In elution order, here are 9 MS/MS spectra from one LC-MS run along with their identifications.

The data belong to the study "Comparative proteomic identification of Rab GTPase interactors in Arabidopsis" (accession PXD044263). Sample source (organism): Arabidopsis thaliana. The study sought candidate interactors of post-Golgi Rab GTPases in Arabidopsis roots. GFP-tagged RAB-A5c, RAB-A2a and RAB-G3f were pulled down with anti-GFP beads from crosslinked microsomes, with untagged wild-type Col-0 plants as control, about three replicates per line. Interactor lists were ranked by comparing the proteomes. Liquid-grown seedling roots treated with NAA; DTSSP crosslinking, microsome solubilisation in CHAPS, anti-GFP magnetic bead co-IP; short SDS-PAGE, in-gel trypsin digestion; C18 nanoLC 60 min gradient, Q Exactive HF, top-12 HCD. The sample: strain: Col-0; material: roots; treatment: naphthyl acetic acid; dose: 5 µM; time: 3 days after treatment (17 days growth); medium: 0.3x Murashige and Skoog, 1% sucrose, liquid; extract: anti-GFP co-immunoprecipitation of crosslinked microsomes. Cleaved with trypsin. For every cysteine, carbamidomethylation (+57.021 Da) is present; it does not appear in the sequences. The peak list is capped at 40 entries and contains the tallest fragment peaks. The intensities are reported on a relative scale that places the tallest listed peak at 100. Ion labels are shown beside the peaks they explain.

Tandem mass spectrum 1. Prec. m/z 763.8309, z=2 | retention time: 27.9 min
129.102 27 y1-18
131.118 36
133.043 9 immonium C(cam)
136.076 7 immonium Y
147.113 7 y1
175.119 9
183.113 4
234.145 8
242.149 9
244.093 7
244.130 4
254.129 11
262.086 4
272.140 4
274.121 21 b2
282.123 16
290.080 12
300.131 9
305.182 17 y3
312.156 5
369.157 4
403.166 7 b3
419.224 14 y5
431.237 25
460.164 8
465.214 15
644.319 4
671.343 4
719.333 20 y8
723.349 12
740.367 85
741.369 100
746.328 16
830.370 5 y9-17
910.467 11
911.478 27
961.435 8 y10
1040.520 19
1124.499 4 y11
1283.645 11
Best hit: LCEYNQGNEGGSAK, 99%
Modified residues: only the fixed ones
Explained intensity: 23%
Bond coverage: 7 of 13
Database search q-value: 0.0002
Stretches of unproven order: L1-C2, N5-Q6, G7-E9, S12-A13

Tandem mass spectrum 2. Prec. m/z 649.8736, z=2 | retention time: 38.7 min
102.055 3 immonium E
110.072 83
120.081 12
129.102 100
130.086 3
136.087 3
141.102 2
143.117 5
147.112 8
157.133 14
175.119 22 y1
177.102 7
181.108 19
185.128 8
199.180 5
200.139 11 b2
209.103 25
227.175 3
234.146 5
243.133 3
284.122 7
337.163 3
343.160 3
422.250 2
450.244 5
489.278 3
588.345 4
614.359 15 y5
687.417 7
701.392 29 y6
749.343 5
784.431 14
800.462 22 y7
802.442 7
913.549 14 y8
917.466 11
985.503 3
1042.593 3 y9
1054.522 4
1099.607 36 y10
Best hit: AKGELVSPTQLR, 99%
Modified residues: none
Explained intensity: 29%
Bond coverage: 7 of 11
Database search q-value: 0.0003
Stretches of unproven order: A1-K2, P8-L11
Probably mixed in: HAAGIPADCHDDVVQVSR, 3+, precursor 649.64. Ions: b2 209.103, b4 337.163, b5 450.244, y4 489.278, y5 588.345, y6 687.417, y7 802.442, y8 917.466, y9 1054.522

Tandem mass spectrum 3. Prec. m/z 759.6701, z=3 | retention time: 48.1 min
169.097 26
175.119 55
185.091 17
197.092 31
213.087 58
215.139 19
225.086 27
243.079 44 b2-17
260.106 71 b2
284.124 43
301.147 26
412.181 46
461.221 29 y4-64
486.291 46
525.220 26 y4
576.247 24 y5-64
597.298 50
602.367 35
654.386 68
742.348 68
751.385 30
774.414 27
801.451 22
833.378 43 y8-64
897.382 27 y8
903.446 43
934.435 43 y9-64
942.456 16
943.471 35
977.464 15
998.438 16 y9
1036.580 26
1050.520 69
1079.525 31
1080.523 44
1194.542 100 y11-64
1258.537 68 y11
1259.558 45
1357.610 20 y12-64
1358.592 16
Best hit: MQPDAQGKYPYTGSLDCAM[+15.9949]K, 90%
Modified residues: oxidation on M19
Explained intensity: 33%
Bond coverage: 5 of 19
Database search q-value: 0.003
Stretches of unproven order: M1-Q2, P3-Y9, P10-Y11, G13-D16, C17-K20

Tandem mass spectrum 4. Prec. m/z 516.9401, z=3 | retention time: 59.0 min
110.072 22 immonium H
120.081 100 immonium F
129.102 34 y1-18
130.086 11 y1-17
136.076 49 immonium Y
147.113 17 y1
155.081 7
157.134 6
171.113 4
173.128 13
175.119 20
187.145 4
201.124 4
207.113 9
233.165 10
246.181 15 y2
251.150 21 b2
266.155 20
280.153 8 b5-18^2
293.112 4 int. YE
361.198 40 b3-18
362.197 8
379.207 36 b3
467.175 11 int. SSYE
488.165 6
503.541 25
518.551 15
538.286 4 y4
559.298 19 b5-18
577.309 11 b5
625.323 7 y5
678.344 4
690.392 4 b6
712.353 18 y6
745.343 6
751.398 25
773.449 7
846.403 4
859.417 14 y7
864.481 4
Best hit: HLQPTIFSSYEVK, 99%
Modified residues: none
Explained intensity: 69%
Bond coverage: 9 of 12
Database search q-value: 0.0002
Stretches of unproven order: H1-L2, P4-T5, Y10-E11

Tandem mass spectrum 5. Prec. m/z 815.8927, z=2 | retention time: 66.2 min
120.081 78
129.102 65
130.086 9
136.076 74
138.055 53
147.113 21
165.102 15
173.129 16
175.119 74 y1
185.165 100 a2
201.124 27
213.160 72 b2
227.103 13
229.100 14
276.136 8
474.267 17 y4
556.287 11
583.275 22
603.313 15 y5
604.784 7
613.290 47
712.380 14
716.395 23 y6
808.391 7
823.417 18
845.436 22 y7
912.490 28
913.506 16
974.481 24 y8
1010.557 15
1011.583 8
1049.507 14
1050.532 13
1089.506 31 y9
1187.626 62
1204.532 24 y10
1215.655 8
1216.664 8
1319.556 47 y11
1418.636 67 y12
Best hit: IVVDDDEEIEALDR, 99%
Modified residues: none
Explained intensity: 43%
Bond coverage: 10 of 13
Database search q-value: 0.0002
Stretches of unproven order: I1-V2, A11-D13

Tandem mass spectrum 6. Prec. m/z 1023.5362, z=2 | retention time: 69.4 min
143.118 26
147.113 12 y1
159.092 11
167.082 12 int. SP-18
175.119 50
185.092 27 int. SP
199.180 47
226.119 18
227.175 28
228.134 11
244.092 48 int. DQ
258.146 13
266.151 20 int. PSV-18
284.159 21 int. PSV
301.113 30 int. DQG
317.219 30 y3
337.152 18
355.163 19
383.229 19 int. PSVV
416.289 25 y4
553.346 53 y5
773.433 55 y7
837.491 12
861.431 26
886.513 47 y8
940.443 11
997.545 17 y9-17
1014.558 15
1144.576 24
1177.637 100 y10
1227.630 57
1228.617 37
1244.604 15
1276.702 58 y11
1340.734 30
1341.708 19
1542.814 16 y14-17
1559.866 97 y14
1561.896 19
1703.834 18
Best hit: VDQGSPSVVYQLGYHVGLK, 99%
Modified residues: none
Explained intensity: 57%
Bond coverage: 9 of 18
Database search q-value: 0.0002
Stretches of unproven order: V1-S5, P6-V8, Y10-Q11, G13-Y14, G17-L18

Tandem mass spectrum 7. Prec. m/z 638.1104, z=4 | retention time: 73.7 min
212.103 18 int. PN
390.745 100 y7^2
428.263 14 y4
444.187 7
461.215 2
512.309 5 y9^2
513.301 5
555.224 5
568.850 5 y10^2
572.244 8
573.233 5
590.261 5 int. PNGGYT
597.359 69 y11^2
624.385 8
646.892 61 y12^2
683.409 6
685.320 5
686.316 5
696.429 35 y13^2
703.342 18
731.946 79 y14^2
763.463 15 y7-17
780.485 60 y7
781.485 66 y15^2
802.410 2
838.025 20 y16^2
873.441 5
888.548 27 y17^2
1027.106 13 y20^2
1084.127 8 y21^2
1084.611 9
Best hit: GDLPNGGYTLVAVVGIKDPVRPGVR, 99%
Modified residues: none
Explained intensity: 87%
Bond coverage: 13 of 24
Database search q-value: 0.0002
Stretches of unproven order: G1-P4, G6-Y8, K17-D18, P19-R21, P22-R25

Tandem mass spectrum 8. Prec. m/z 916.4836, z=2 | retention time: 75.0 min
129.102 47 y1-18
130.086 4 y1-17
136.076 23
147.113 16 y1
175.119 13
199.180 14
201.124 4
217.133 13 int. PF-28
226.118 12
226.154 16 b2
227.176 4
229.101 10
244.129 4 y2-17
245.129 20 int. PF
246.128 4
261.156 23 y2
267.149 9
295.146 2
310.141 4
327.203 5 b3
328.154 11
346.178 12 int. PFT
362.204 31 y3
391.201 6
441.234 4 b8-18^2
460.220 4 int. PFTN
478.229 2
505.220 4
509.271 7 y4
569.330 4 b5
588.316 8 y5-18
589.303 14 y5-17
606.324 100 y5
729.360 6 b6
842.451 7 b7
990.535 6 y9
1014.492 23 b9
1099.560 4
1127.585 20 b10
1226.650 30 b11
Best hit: KPTELCLGDLVPFTNK, 99%
Modified residues: only the fixed ones
Explained intensity: 77%
Bond coverage: 12 of 15
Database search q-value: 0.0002
Species: Arabidopsis thaliana
Stretches of unproven order: K1-P2, E4-L5, G8-D9

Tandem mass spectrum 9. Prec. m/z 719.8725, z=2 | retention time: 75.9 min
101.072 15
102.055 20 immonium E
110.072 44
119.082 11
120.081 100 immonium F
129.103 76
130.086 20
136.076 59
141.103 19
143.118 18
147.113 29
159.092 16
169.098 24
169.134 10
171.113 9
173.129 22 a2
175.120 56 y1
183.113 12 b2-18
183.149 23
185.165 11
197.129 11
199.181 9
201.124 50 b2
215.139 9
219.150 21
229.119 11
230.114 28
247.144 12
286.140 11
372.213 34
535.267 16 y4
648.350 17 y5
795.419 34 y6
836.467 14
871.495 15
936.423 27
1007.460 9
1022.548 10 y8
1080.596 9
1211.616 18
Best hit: LSESNLFLSLCR, 99%
Modified residues: only the fixed ones
Explained intensity: 35%
Bond coverage: 6 of 11
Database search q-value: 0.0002
Stretches of unproven order: L1-S2, E3-S4, N5-L6, S9-C11